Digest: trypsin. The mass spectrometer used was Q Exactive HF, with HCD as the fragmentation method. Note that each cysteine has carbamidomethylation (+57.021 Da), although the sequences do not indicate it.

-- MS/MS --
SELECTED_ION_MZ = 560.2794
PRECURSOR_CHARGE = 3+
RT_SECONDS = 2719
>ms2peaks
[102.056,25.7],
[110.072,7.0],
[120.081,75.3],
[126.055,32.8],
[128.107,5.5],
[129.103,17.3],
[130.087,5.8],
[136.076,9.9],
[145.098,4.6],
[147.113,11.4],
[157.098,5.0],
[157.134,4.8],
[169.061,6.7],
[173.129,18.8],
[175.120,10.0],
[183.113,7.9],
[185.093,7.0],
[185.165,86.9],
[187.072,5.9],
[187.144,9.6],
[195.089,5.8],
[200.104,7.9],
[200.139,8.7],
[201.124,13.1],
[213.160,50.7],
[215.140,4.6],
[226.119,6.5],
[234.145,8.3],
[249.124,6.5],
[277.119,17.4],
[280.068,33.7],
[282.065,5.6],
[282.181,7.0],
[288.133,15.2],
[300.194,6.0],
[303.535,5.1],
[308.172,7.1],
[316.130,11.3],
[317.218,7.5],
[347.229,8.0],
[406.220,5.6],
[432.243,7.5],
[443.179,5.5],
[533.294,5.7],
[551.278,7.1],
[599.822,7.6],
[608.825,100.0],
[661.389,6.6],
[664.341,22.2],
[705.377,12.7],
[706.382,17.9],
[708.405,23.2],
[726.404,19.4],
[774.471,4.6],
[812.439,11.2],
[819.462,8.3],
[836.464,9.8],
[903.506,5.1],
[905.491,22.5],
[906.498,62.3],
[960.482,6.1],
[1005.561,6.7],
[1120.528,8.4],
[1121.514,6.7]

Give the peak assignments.
a1 102.06 | imm. F 120.08 | y1-H2O 129.10 | y1-NH3 130.09 | y1 147.11 | b2-H2O 169.06 | b2 187.07 | y2 234.15 | b3-H2O 316.13 | y3 347.23 | int. EPSE 443.18 | y5 533.29 | y11-H2O^2 599.82 | y11^2 608.83 | y6 661.39 | y12-H2O^2 664.34 | y7 774.47

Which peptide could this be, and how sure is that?
EGFEPSEELKADISK [0.99]

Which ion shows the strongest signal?
The m/z 608.825 peak is y11^2, meaning the last 11 residues (PSEELKADISK), charge 2+.

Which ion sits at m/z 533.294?
You are looking at y5 at m/z 533.294, which corresponds to the last 5 residues (ADISK), charge 1+.

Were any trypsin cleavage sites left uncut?
Cleavage was missed after K10, for a total of 1.

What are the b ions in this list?
b2.